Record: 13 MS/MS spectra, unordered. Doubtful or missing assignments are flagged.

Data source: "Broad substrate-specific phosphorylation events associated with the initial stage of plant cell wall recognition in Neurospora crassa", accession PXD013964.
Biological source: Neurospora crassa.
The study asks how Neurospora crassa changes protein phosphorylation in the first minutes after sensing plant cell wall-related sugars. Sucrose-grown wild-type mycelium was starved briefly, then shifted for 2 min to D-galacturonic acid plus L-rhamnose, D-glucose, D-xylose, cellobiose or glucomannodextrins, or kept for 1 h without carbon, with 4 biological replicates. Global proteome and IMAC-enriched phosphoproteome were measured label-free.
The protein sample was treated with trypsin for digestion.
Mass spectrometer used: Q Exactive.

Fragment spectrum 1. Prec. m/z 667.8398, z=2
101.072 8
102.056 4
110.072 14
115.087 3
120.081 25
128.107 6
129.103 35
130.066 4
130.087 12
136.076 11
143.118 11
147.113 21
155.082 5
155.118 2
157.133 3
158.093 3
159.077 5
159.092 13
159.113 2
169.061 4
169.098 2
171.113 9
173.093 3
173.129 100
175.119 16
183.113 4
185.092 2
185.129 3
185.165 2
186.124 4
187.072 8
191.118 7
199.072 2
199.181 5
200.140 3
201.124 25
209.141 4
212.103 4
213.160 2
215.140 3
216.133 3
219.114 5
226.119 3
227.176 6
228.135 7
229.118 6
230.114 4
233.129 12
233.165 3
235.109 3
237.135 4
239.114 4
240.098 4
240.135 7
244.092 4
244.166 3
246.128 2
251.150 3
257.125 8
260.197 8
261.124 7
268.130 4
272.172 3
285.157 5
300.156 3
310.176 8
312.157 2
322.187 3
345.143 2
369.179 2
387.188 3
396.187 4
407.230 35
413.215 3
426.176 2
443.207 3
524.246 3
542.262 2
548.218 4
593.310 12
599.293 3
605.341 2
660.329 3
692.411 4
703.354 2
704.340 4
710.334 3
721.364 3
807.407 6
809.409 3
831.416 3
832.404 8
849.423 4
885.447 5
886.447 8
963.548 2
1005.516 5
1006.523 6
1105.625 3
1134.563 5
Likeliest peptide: SIEGVQQWPYK
Chance of being right: 0.99
Other possibilities: none close
Peaks accounted for:
* 147.113 = y1+
* 310.176 = y2+
* 407.230 = y3+
* 593.310 = y4+
* 721.364 = y5+
* 849.423 = y6+
* 1005.516 = y8+
* 1134.563 = y9+
* 201.124 = b2+
* 387.188 = b4+
* 129.103 = y1-H2O+
* 130.087 = y1-NH3+
* 704.340 = y5-NH3+
* 832.404 = y6-NH3+
* 183.113 = b2-H2O+
* 312.157 = b3-H2O+
* 369.179 = b4-H2O+
* 173.129 = a2+
* 159.077 = internal EG-CO
* 169.061 = internal EG-H2O
* 187.072 = internal EG
* 200.140 = internal VQ-CO
* 228.135 = internal VQ
* 233.129 = internal PY-CO
* 257.125 = internal QQ
* 261.124 = internal PY
* 285.157 = internal GVQ
* 300.156 = internal IEG
* 413.215 = internal GVQQ
* 443.207 = internal QQW
* 101.072 = imm(Q)
* 102.056 = imm(E)
* 136.076 = imm(Y)
* 159.092 = imm(W)
* 1006.523 = y8+ 13C

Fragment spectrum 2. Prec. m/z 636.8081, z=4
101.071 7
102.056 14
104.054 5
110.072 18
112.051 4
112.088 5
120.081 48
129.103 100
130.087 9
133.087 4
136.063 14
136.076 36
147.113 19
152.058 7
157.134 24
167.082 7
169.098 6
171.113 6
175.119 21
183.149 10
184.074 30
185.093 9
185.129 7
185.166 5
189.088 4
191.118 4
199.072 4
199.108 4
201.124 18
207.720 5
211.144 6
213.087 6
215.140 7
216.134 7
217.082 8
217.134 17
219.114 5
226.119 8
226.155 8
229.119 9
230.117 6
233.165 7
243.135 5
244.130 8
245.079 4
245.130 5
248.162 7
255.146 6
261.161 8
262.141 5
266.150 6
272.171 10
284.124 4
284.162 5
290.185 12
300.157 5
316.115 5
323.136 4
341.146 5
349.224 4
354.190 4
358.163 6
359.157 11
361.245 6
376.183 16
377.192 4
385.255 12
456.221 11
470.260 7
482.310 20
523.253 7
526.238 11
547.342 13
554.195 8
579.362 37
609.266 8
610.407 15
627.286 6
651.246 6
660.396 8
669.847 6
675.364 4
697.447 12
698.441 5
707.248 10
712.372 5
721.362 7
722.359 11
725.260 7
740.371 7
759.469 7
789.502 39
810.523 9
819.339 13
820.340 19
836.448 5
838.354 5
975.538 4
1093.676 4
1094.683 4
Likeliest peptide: RAGS(+79.97)GDTLLEDAMDDKPLPPIPR
Chance of being right: 0.98
Other possibilities: none close
Peaks accounted for:
* 175.119 = y1+
* 272.171 = y2+
* 385.255 = y3+
* 482.310 = y4+
* 579.362 = y5+
* 290.185 = y5++
* 789.502 = y7+
* 675.364 = y12++
* 725.260 = b7+
* 838.354 = b8+
* 255.146 = y2-NH3+
* 354.190 = b4-H3PO4+
* 526.238 = b6-H3PO4+
* 627.286 = b7-H3PO4+
* 707.248 = b7-H2O+
* 740.371 = b8-H3PO4+
* 820.340 = b8-H2O+
* 316.115 = internal EDA
* 358.163 = internal LED
* 359.157 = internal DDK
* 102.056 = imm(E)
* 104.054 = imm(M)
* 112.088 = imm(R-NH3)

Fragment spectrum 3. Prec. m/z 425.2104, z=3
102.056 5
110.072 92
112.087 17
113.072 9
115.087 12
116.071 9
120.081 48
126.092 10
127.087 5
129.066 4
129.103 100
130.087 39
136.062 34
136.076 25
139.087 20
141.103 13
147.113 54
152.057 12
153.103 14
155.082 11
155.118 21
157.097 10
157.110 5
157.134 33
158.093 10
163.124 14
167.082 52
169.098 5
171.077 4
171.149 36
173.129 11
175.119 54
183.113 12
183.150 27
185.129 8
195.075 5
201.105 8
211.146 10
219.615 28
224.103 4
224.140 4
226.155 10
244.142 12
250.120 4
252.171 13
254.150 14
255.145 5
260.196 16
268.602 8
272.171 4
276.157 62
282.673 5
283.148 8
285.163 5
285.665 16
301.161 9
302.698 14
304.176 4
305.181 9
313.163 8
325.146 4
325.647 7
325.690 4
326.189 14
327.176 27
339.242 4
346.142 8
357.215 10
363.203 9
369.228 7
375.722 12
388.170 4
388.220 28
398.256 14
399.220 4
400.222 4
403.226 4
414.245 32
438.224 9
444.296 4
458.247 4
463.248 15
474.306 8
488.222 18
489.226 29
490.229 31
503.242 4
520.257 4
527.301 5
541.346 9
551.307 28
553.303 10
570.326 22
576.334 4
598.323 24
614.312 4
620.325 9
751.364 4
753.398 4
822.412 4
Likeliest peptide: RSSLS(+79.97)SLSAGTK
Chance of being right: 0.45
Other possibilities: RSSLSS(+79.97)LSAGTK, probability 0.35; RSS(+79.97)LSSLSAGTK, probability 0.10
Too few site-determining ions to place the modification firmly.
Peaks accounted for (first sequence):
* 147.113 = y1+
* 305.181 = y3+
* 463.248 = y5+
* 576.334 = y6+
* 244.142 = b2+
* 129.103 = y1-H2O+
* 130.087 = y1-NH3+
* 116.071 = y2-NH3++
* 313.163 = b3-H2O+
* 112.087 = imm(R-NH3)

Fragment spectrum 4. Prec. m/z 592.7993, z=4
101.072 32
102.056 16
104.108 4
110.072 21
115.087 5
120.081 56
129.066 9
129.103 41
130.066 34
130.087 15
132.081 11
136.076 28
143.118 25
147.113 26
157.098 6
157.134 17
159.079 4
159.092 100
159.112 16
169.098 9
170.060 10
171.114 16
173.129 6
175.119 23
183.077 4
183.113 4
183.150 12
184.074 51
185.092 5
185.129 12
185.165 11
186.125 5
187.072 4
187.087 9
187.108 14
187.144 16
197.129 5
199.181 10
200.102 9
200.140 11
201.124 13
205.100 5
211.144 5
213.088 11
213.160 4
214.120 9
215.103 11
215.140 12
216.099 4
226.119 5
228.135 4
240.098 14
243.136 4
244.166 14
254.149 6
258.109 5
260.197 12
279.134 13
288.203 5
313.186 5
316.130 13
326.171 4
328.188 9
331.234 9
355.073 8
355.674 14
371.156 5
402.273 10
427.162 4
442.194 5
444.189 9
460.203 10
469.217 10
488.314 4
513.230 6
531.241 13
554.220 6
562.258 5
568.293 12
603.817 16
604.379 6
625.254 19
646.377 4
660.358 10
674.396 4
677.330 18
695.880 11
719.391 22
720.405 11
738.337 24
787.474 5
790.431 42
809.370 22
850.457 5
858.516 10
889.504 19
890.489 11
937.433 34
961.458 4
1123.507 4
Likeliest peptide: AAC(+57.02)HNALAQWEQVVADTTAALK
Chance of being right: 0.99
Other possibilities: none close
Peaks accounted for:
* 147.113 = y1+
* 260.197 = y2+
* 331.234 = y3+
* 402.273 = y4+
* 719.391 = y7+
* 790.431 = y8+
* 889.504 = y9+
* 554.220 = b5+
* 625.254 = b6+
* 738.337 = b7+
* 809.370 = b8+
* 937.433 = b9+
* 469.217 = b9++
* 1123.507 = b10+
* 562.258 = b10++
* 129.103 = y1-H2O+
* 130.087 = y1-NH3+
* 115.087 = a2+
* 313.186 = internal LAQ
* 444.189 = internal QWE
* 101.072 = imm(Q)
* 102.056 = imm(E)
* 110.072 = imm(H)
* 159.092 = imm(W)

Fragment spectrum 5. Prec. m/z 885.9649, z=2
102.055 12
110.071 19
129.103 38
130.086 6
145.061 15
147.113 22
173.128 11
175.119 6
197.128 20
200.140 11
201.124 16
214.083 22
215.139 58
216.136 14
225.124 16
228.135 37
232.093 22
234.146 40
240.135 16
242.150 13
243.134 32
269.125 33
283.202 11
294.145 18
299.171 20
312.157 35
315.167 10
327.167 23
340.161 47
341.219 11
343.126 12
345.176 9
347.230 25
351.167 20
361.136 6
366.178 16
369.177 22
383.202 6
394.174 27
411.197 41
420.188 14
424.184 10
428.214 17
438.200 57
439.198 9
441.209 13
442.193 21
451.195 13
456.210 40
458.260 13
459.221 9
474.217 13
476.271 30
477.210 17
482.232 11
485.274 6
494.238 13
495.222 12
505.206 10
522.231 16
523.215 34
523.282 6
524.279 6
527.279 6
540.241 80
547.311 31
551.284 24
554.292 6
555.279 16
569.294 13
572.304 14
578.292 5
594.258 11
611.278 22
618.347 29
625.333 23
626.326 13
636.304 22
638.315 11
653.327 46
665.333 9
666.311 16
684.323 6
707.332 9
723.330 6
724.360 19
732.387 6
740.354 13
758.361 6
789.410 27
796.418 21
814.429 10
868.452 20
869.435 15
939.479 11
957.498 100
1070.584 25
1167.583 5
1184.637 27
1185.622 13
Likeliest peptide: ELSGSLNLAPGNAAEISK
Chance of being right: 0.99
Other possibilities: none close
Peaks accounted for:
* 147.113 = y1+
* 234.146 = y2+
* 347.230 = y3+
* 476.271 = y4+
* 547.311 = y5+
* 618.347 = y6+
* 732.387 = y7+
* 789.410 = y8+
* 957.498 = y10+
* 1070.584 = y11+
* 1184.637 = y12+
* 243.134 = b2+
* 474.217 = b5+
* 814.429 = b8+
* 129.103 = y1-H2O+
* 130.086 = y1-NH3+
* 216.136 = y2-H2O+
* 458.260 = y4-H2O+
* 869.435 = y9-NH3+
* 939.479 = y10-H2O+
* 527.279 = y11-NH3++
* 225.124 = b2-H2O+
* 312.157 = b3-H2O+
* 369.177 = b4-H2O+
* 456.210 = b5-H2O+
* 569.294 = b6-H2O+
* 684.323 = b7-NH3+
* 796.418 = b8-H2O+
* 868.452 = b9-NH3+
* 102.055 = a1+
* 215.139 = a2+
* 214.083 = internal SGS-H2O
* 232.093 = internal SGS
* 269.125 = internal PGN
* 299.171 = internal NLA
* 315.167 = internal SLN
* 340.161 = internal APGN
* 341.219 = internal LNL
* 345.176 = internal LSGS
* 411.197 = internal PGNAA
* 540.241 = internal PGNAAE

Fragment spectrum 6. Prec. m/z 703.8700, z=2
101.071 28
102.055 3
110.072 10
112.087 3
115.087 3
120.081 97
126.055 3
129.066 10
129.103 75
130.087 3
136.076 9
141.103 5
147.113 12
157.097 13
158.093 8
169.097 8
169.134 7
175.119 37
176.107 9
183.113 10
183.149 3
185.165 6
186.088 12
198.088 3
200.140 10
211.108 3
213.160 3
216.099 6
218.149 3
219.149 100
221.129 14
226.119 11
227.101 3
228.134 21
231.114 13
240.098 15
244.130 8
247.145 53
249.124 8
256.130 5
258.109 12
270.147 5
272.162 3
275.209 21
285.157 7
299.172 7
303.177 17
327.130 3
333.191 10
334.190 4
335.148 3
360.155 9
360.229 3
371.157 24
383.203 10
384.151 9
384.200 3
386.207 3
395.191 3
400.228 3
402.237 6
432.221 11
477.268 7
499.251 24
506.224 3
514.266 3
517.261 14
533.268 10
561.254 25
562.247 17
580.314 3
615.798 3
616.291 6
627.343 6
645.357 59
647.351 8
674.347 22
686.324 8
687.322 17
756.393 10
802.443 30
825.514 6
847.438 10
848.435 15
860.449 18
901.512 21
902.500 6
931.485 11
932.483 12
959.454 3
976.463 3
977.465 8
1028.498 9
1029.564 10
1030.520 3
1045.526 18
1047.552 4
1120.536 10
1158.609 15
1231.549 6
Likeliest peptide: FTEQVKIEEQR
Chance of being right: 0.99
Other possibilities: none close
Peaks accounted for:
* 175.119 = y1+
* 303.177 = y2+
* 432.221 = y3+
* 674.347 = y5+
* 802.443 = y6+
* 901.512 = y7+
* 1029.564 = y8+
* 1158.609 = y9+
* 249.124 = b2+
* 506.224 = b4+
* 158.093 = y1-NH3+
* 231.114 = b2-H2O+
* 360.155 = b3-H2O+
* 221.129 = a2+
* 101.071 = imm(Q)
* 102.055 = imm(E)
* 112.087 = imm(R-NH3)
* 120.081 = imm(F)

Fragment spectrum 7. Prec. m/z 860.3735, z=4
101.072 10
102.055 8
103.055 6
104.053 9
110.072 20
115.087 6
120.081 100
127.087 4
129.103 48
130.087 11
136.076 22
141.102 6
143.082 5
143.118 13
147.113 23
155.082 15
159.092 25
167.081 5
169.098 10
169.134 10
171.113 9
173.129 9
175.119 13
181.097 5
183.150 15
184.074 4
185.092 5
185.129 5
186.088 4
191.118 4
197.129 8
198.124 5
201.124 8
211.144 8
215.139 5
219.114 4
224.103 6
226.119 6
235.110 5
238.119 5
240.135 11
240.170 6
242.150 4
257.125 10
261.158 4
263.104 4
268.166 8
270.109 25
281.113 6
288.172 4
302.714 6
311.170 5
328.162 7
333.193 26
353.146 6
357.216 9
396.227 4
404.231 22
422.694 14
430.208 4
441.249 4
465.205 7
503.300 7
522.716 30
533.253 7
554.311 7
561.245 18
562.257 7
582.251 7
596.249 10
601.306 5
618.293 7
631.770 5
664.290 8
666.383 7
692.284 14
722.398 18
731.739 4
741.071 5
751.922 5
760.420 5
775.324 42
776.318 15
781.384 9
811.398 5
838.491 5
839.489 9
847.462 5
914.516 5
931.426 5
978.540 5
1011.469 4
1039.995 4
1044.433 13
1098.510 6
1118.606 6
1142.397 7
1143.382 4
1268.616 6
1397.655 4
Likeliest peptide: DRTGMMT(+79.97)PGDFASLQESHEGLSTEDYVAWK
Chance of being right: 0.99
Other possibilities: none close
Peaks accounted for:
* 147.113 = y1+
* 333.193 = y2+
* 404.231 = y3+
* 503.300 = y4+
* 781.384 = y6+
* 1011.469 = y8+
* 1098.510 = y9+
* 1268.616 = y11+
* 1397.655 = y12+
* 1039.995 = y18++
* 430.208 = b4+
* 561.245 = b5+
* 692.284 = b6+
* 1142.397 = b10+
* 129.103 = y1-H2O+
* 130.087 = y1-NH3+
* 931.426 = y16-NH3++
* 775.324 = b7-H3PO4+
* 465.205 = b9-H3PO4++
* 1044.433 = b10-H3PO4+
* 522.716 = b10-H3PO4++
* 596.249 = b11-H3PO4++
* 631.770 = b12-H3PO4++
* 533.253 = a5+
* 664.290 = a6+
* 127.087 = internal PG-CO
* 143.118 = internal GL-CO
* 155.082 = internal PG
* 171.113 = internal GL
* 173.129 = internal SL-CO
* 191.118 = internal FA-CO
* 201.124 = internal SL
* 219.114 = internal FA
* 235.110 = internal DF-CO
* 242.150 = internal LQ
* 263.104 = internal DF
* 270.109 = internal PGD
* 101.072 = imm(Q)
* 102.055 = imm(E)
* 104.053 = imm(M)
* 110.072 = imm(H)
* 120.081 = imm(F)
* 136.076 = imm(Y)
* 159.092 = imm(W)

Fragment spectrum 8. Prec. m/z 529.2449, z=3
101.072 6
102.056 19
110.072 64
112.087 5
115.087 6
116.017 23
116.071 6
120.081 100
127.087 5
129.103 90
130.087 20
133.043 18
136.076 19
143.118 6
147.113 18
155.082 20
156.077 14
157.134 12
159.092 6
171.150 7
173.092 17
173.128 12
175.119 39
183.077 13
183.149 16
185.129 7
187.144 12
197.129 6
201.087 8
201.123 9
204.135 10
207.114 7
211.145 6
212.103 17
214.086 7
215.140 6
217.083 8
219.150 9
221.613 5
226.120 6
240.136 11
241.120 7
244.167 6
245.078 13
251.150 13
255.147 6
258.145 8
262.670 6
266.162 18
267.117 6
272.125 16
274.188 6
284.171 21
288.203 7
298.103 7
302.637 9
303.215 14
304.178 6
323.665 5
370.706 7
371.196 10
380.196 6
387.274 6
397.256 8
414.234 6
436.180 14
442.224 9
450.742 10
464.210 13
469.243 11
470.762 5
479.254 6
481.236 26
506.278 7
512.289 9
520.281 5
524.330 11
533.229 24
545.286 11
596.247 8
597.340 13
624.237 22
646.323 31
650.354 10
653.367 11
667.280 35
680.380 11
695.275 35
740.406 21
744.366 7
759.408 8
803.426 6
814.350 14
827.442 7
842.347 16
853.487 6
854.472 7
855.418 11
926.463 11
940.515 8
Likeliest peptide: RFC(+57.02)C(+57.02)AFM(+15.99)AELHK
Chance of being right: 0.90
Other possibilities: none close
Peaks accounted for:
* 147.113 = y1+
* 284.171 = y2+
* 397.256 = y3+
* 597.340 = y5+
* 744.366 = y6+
* 304.178 = b2+
* 464.210 = b3+
* 624.237 = b4+
* 695.275 = b5+
* 842.347 = b6+
* 129.103 = y1-H2O+
* 130.087 = y1-NH3+
* 266.162 = y2-H2O+
* 827.442 = y7-CH4SO+
* 596.247 = a4+
* 667.280 = a5+
* 814.350 = a6+
* 380.196 = internal ELH
* 102.056 = imm(E)
* 110.072 = imm(H)
* 112.087 = imm(R-NH3)
* 120.081 = imm(F)
* 133.043 = imm(C(cam))

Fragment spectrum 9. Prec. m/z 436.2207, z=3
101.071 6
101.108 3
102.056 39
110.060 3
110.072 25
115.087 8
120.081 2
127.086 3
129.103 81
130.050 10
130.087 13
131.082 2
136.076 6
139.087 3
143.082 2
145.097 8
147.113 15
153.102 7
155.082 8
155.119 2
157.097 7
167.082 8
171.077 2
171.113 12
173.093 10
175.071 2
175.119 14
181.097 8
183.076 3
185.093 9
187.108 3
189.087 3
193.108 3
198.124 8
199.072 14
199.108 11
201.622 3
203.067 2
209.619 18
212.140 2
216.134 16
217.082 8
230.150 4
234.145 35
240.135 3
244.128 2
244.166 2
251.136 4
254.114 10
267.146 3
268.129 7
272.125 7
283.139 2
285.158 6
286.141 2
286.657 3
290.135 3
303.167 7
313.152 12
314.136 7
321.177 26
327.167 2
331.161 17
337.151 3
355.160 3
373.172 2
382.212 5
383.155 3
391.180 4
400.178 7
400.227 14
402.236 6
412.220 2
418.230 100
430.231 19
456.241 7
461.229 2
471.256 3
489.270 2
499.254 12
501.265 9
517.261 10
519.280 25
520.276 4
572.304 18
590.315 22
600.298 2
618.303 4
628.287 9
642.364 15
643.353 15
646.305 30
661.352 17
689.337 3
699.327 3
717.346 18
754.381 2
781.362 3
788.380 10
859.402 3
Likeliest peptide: KSDVSEAATPSSK
Chance of being right: 0.99
Other possibilities: none close
Peaks accounted for:
* 147.113 = y1+
* 234.145 = y2+
* 321.177 = y3+
* 418.230 = y4+
* 209.619 = y4++
* 519.280 = y5+
* 590.315 = y6+
* 661.352 = y7+
* 216.134 = b2+
* 331.161 = b3+
* 430.231 = b4+
* 517.261 = b5+
* 646.305 = b6+
* 717.346 = b7+
* 788.380 = b8+
* 129.103 = y1-H2O+
* 130.087 = y1-NH3+
* 501.265 = y5-H2O+
* 251.136 = y5-H2O++
* 572.304 = y6-H2O+
* 286.657 = y6-H2O++
* 198.124 = b2-H2O+
* 199.108 = b2-NH3+
* 313.152 = b3-H2O+
* 314.136 = b3-NH3+
* 412.220 = b4-H2O+
* 499.254 = b5-H2O+
* 699.327 = b7-H2O+
* 101.108 = a1+
* 303.167 = a3+
* 402.236 = a4+
* 489.270 = a5+
* 115.087 = internal AA-CO
* 143.082 = internal AA
* 145.097 = internal AT-CO
* 155.082 = internal AT-H2O
* 157.097 = internal PS-CO
* 167.082 = internal PS-H2O
* 173.093 = internal AT
* 175.071 = internal SS
* 185.093 = internal PS
* 187.108 = internal VS
* 189.087 = internal SE-CO
* 199.072 = internal SE-H2O
* 203.067 = internal SD
* 217.082 = internal SE
* 244.128 = internal AAT
* 254.114 = internal EAA-H2O
* 268.129 = internal TPS-H2O
* 272.125 = internal EAA
* 286.141 = internal TPS
* 373.172 = internal EAAT
* 102.056 = imm(E)

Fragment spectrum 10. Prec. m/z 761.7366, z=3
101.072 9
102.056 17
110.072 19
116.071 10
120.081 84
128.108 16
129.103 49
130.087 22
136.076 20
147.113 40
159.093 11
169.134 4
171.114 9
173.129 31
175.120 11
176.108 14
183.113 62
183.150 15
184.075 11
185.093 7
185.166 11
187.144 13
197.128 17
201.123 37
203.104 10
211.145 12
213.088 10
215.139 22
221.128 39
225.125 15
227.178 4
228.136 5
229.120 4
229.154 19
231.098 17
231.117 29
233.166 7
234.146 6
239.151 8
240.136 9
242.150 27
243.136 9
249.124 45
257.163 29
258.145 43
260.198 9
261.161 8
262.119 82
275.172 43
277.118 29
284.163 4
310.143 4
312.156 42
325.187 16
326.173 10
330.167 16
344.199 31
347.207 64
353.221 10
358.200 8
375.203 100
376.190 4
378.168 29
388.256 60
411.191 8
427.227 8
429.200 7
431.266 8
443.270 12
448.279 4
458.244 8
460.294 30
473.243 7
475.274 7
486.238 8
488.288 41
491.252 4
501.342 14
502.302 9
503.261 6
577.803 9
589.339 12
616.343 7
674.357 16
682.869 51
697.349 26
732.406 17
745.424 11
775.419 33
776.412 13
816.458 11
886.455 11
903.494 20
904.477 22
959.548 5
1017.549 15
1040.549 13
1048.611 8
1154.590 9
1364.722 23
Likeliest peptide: VTELTFEVPLNHSNLSAGNLK
Chance of being right: 0.99
Other possibilities: none close
Peaks accounted for:
* 147.113 = y1+
* 260.198 = y2+
* 431.266 = y4+
* 502.302 = y5+
* 589.339 = y6+
* 816.458 = y8+
* 903.494 = y9+
* 1040.549 = y10+
* 1154.590 = y11+
* 577.803 = y11++
* 1364.722 = y13+
* 682.869 = y13++
* 732.406 = y14++
* 201.123 = b2+
* 330.167 = b3+
* 129.103 = y1-H2O+
* 130.087 = y1-NH3+
* 243.136 = y5-NH3++
* 886.455 = y9-NH3+
* 674.357 = y13-NH3++
* 183.113 = b2-H2O+
* 312.156 = b3-H2O+
* 173.129 = a2+
* 325.187 = internal PLN
* 326.173 = internal EVP
* 376.190 = internal FEV
* 378.168 = internal TFE
* 473.243 = internal FEVP
* 491.252 = internal ELTF
* 102.056 = imm(E)
* 110.072 = imm(H)
* 120.081 = imm(F)

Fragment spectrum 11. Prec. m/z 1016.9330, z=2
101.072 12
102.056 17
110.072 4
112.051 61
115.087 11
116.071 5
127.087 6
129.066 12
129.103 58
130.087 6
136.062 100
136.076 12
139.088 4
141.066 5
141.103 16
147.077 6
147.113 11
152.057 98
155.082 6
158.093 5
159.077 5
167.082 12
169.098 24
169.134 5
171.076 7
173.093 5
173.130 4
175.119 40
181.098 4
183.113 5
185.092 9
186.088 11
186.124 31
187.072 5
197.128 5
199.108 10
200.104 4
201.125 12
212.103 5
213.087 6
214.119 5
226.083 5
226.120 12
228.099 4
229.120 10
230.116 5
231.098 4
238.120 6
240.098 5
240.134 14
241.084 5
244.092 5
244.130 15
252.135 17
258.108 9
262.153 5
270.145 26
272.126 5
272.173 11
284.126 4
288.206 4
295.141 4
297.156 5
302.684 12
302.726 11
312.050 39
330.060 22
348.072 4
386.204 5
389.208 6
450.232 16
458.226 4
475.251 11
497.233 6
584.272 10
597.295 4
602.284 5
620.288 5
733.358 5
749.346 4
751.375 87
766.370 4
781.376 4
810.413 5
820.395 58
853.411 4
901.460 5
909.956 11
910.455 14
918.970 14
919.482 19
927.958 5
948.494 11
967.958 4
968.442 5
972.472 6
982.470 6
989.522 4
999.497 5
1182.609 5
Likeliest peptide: SSLTSGSSS(+79.97)IKS(+79.97)PGFSTSR
Chance of being right: 0.55
Other possibilities: SSLTSGSS(+79.97)SIKS(+79.97)PGFSTSR, probability 0.30; something else, probability 0.15
Too few site-determining ions to place the modification firmly.
Peaks accounted for (first sequence):
* 175.119 = y1+
* 262.153 = y2+
* 450.232 = y4+
* 597.295 = y5+
* 751.375 = y7+
* 389.208 = b4+
* 620.288 = b7+
* 158.093 = y1-NH3+
* 733.358 = y7-H2O+
* 820.395 = y8-H3PO4+
* 948.494 = y9-H3PO4+
* 270.145 = b3-H2O+
* 458.226 = b5-H2O+
* 602.284 = b7-H2O+
* 147.077 = a2+
* 967.958 = precursor-H3PO4++

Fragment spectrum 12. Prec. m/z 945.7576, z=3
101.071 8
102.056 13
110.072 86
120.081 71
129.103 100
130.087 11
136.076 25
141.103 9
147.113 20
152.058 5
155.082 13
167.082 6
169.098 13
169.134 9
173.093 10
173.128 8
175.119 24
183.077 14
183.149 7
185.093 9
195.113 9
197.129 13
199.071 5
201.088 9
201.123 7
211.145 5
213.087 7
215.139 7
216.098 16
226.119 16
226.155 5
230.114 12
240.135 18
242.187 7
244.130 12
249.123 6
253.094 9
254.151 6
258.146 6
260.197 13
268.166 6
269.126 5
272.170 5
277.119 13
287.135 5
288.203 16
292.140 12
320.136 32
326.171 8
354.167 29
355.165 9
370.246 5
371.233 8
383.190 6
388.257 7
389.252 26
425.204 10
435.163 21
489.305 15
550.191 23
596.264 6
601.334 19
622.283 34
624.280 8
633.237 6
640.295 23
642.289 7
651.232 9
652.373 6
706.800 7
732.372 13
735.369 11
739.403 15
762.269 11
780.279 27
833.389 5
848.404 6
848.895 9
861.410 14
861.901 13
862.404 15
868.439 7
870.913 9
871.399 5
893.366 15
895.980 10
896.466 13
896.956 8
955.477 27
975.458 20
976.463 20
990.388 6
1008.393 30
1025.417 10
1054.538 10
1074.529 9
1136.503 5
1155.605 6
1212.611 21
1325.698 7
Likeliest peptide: (+42.01)-S(+79.97)AHDDTELDKFELGTVSESYTQIK
Chance of being right: 0.99
Other possibilities: none close
Peaks accounted for:
* 147.113 = y1+
* 260.197 = y2+
* 388.257 = y3+
* 489.305 = y4+
* 652.373 = y5+
* 739.403 = y6+
* 868.439 = y7+
* 955.477 = y8+
* 1054.538 = y9+
* 1155.605 = y10+
* 1212.611 = y11+
* 1325.698 = y12+
* 129.103 = y1-H2O+
* 130.087 = y1-NH3+
* 242.187 = y2-H2O+
* 370.246 = y3-H2O+
* 371.233 = y3-NH3+
* 183.077 = b2-H3PO4+
* 320.136 = b3-H3PO4+
* 435.163 = b4-H3PO4+
* 550.191 = b5-H3PO4+
* 651.232 = b6-H3PO4+
* 780.279 = b7-H3PO4+
* 893.366 = b8-H3PO4+
* 1008.393 = b9-H3PO4+
* 1136.503 = b10-H3PO4+
* 642.289 = b11-H3PO4++
* 706.800 = b12-H3PO4++
* 240.135 = internal GTV-H2O
* 258.146 = internal GTV
* 101.071 = imm(Q)
* 102.056 = imm(E)
* 110.072 = imm(H)
* 120.081 = imm(F)
* 136.076 = imm(Y)

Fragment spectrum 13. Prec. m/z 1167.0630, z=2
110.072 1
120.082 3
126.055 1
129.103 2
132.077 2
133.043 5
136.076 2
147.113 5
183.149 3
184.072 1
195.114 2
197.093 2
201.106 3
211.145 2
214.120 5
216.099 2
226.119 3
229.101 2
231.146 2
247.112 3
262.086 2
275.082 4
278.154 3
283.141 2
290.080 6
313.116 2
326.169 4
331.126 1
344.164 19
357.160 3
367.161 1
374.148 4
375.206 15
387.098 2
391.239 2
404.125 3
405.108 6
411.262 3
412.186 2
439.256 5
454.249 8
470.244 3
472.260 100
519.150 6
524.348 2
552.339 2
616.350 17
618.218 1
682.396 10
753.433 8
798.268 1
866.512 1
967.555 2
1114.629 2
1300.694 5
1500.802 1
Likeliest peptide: VNC(+57.02)EDNTSLGEFTLAPIPPMK
Chance of being right: 0.99
Other possibilities: none close
Peaks accounted for:
* 147.113 = y1+
* 278.154 = y2+
* 375.206 = y3+
* 472.260 = y4+
* 682.396 = y6+
* 753.433 = y7+
* 866.512 = y8+
* 967.555 = y9+
* 1114.629 = y10+
* 1300.694 = y12+
* 1500.802 = y14+
* 214.120 = b2+
* 374.148 = b3+
* 618.218 = b5+
* 129.103 = y1-H2O+
* 454.249 = y4-H2O+
* 197.093 = b2-NH3+
* 183.149 = internal PI-CO
* 195.114 = internal PP
* 201.106 = internal PM-CO
* 211.145 = internal PI
* 216.099 = internal NT
* 229.101 = internal PM
* 262.086 = internal C(+57.02)E-CO
* 275.082 = internal NC(+57.02)
* 290.080 = internal C(+57.02)E
* 313.116 = internal DNT-H2O
* 331.126 = internal DNT
* 387.098 = internal C(+57.02)ED-H2O
* 404.125 = internal NC(+57.02)E
* 405.108 = internal C(+57.02)ED
* 519.150 = internal NC(+57.02)ED
* 120.082 = imm(F)
* 133.043 = imm(C(cam))